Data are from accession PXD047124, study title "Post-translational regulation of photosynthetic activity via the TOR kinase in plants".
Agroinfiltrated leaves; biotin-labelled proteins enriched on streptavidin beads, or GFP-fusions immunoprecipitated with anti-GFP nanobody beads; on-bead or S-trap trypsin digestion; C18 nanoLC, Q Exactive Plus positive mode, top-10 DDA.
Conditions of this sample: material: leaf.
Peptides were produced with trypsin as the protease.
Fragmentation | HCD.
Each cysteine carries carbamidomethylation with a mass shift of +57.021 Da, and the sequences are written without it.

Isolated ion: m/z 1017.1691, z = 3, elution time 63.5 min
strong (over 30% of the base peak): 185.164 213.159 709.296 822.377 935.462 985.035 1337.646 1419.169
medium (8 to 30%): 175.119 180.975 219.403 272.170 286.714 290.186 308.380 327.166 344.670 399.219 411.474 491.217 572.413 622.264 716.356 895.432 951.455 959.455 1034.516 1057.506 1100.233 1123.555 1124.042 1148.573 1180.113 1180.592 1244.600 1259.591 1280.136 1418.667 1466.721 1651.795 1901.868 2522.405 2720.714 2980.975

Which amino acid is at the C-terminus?
That is arginine (R).

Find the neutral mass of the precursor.
Computed: 3048.485 Da. Method: (m/z − 1.00728) × 3.

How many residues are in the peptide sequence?
Length: 27 residues.

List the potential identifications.
VLYDAEISQIHQ[Deamidated]SVTDTNVILSMDNSR
Certainty: 90%
Other contenders: none close

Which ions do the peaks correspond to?
175.119 (y1), 185.164 (a2), 213.159 (b2), 491.217 (y4), 622.264 (y5), 709.296 (y6), 822.377 (y7), 935.462 (y8), 951.455 (b17^2+), 959.455 (y17^2+), 1034.516 (y9), 1123.555 (y20^2+), 1148.573 (y10), 1244.600 (y22^2+), 1280.136 (b23^2+), 1337.646 (b24^2+), 1419.169 (y25^2+), 1466.721 (y26-H2O^2+), 1651.795 (y15)

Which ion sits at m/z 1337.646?
Peak at m/z 1337.646, assigned b24^2+: the first 24 residues (VLYDAEISQIHQSVTDTNVILSMD), charge 2+.

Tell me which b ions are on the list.
b2, b17, b23 and b24.

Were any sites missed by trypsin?
It has none.

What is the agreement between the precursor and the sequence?
The m/z calculates to 1017.1643, so the error is +4.7 ppm.